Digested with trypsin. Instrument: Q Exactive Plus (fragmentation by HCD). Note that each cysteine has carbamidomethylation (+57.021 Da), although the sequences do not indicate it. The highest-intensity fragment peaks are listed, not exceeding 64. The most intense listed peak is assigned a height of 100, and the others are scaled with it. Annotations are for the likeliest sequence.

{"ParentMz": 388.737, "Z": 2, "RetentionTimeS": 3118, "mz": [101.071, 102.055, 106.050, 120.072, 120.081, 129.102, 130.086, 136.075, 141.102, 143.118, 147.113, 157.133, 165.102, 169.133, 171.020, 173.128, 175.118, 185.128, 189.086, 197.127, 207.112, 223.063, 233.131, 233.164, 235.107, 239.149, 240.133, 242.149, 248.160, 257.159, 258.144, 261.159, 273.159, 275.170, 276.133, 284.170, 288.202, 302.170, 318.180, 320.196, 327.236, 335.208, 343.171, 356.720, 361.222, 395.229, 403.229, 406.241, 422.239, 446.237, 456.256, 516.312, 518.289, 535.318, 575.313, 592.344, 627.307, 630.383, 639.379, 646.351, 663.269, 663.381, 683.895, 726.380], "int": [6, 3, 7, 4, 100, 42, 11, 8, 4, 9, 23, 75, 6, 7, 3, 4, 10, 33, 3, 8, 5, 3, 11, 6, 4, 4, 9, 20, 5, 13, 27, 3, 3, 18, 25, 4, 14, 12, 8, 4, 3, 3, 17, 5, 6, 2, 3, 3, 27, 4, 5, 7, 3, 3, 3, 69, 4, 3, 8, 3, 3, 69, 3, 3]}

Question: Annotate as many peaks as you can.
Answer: {"y1 +K": 147.113, "y2 +Q": 275.170, "y3 +F": 422.239, "y4 +L": 535.318, "y5 +G": 592.344, "y6 +A": 663.381, "b2 +LA": 185.128, "b3 +G": 242.149, "y1-H2O": 129.102, "y1-NH3": 130.086, "y2-H2O": 257.159, "y2-NH3": 258.144, "y5-NH3": 575.313, "y6-NH3": 646.351, "a2": 157.133, "internal LF-CO": 233.164, "internal LF": 261.159, "internal FQ": 276.133, "internal GLF": 318.180, "internal GLFQ": 446.237, "immonium Q": 101.071, "immonium F": 120.081}

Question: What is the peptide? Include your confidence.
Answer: LAGLFQK
Reliability: firm